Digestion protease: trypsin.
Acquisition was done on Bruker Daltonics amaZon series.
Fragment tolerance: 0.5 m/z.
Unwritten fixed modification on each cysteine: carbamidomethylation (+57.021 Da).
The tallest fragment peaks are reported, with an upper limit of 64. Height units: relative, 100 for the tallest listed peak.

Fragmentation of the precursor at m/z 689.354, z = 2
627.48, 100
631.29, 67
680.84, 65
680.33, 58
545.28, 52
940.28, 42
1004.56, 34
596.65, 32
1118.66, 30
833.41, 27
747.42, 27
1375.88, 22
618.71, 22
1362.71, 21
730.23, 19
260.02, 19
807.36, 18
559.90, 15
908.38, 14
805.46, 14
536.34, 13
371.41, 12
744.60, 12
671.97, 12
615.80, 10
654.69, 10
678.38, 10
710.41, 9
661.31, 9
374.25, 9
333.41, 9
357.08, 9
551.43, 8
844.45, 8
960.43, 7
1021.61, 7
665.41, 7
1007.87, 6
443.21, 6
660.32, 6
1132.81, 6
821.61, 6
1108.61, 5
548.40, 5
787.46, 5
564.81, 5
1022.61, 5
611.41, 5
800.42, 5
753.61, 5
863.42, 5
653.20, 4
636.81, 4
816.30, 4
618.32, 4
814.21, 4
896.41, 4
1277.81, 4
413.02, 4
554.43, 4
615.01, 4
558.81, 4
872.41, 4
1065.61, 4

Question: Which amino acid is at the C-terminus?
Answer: R, arginine.

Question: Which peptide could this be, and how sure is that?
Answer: MQNPYLPYPVR, probability 99%

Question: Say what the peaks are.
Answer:
371.41  y3
631.29  y5
744.60  y6
1004.56  y8
1118.66  y9
559.90  y9^2+
260.02  b2
374.25  b3
747.42  b6
844.45  b7
357.08  b3-NH3
730.23  b6-NH3
443.21  a4
680.84  precursor-H2O^2+